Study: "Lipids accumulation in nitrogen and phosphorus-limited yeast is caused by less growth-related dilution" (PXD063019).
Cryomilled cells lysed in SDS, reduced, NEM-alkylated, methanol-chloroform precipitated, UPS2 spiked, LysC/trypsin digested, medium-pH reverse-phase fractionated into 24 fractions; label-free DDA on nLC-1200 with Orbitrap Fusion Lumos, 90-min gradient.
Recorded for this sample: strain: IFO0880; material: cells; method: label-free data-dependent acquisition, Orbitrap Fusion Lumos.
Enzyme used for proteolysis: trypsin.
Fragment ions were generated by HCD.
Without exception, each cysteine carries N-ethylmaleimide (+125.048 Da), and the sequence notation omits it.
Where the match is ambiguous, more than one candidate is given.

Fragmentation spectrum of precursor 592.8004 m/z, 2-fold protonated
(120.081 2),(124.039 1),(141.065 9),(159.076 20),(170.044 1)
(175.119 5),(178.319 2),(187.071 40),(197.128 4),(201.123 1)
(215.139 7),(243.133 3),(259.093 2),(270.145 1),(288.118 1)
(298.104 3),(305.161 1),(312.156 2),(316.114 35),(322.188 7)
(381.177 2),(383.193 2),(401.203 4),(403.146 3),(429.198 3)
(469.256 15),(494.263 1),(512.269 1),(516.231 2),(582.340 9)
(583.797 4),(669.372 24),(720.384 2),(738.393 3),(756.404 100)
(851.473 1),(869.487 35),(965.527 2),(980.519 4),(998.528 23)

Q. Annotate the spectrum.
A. 175.119 = y(1)+, 322.188 = y(2)+, 469.256 = y(3)+, 582.340 = y(4)+, 669.372 = y(5)+, 756.404 = y(6)+, 869.487 = y(7)+, 998.528 = y(8)+, 187.071 = b(2)+, 316.114 = b(3)+, 429.198 = b(4)+, 516.231 = b(5)+, 305.161 = y(2)-NH3+, 738.393 = y(6)-H2O+, 851.473 = y(7)-H2O+, 980.519 = y(8)-H2O+, 298.104 = b(3)-H2O+, 159.076 = a(2)+, 288.118 = a(3)+, 401.203 = a(4)+, 583.797 = parent-H2O++, 201.123 = internal-IS, 215.139 = internal-EI-CO, 243.133 = internal-EI, 259.093 = internal-EE, 120.081 = immonium F

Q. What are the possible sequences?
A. GEEISSLFFR 0.99

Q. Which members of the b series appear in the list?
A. b2, b3, b4 and b5.

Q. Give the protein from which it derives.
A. General negative regulator of transcription subunit 1 (Rt10032_c17g5878, A0A511KNE0, Rhodotorula toruloides), residues 2333 to 2342; number of other genes with the same peptide: 2.

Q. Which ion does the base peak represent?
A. Ion: y(6)+. m/z: 756.404. Corresponds to the last 6 residues (SSLFFR), charge 1+.

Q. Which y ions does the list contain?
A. y1, y2, y3, y4, y5, y6, y7 and y8.